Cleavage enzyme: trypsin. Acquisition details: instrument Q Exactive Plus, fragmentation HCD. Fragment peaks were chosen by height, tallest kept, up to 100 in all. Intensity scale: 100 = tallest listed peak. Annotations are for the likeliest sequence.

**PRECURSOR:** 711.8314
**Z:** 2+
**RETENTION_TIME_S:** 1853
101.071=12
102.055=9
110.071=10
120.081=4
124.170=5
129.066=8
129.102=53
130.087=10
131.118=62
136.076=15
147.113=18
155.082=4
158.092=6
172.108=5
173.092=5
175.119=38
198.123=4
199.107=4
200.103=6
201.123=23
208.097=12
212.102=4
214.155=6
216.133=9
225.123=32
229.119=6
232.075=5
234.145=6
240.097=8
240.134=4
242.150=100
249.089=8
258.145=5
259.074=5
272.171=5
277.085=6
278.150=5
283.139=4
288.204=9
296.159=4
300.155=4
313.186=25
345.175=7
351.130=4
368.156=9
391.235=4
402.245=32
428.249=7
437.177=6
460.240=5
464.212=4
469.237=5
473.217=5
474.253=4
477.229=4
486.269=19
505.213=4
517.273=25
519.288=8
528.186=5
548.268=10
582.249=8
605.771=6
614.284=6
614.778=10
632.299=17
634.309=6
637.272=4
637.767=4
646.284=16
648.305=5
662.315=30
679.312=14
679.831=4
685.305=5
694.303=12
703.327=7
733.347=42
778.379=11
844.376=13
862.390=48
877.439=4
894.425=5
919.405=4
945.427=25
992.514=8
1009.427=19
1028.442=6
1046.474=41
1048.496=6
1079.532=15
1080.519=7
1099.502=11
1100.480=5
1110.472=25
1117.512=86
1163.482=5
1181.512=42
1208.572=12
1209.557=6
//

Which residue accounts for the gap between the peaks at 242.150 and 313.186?
It works out to 71.036, which fits alanine (A) (residue mass 71.037).

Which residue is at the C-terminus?
Residue: arginine (R).

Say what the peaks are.
* 175.119 = y1 +R
* 288.204 = y2 +I
* 402.245 = y3 +N
* 517.273 = y4 +D
* 632.299 = y5 +D
* 733.347 = y6 +T
* 862.390 = y7 +E
* 1009.427 = y8 +M[Oxidation]
* 505.213 = y8++
* 1110.472 = y9 +T
* 1181.512 = y10 +A
* 242.150 = b2 +LQ
* 313.186 = b3 +A
* 158.092 = y1-NH3
* 614.284 = y5-H2O
* 844.376 = y7-H2O
* 945.427 = y8-CH4SO
* 473.217 = y8-CH4SO++
* 1046.474 = y9-CH4SO
* 1117.512 = y10-CH4SO
* 582.249 = y10-H2O++
* 646.284 = y11-H2O++
* 225.123 = b2-NH3
* 296.159 = b3-NH3
* 214.155 = a2
* 679.831 = parent-CH4SO++
* 101.071 = imm(Q)
* 102.055 = imm(E)

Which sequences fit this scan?
LQATM[Oxidation]ETDDNIR
Conf.: near certain, 99%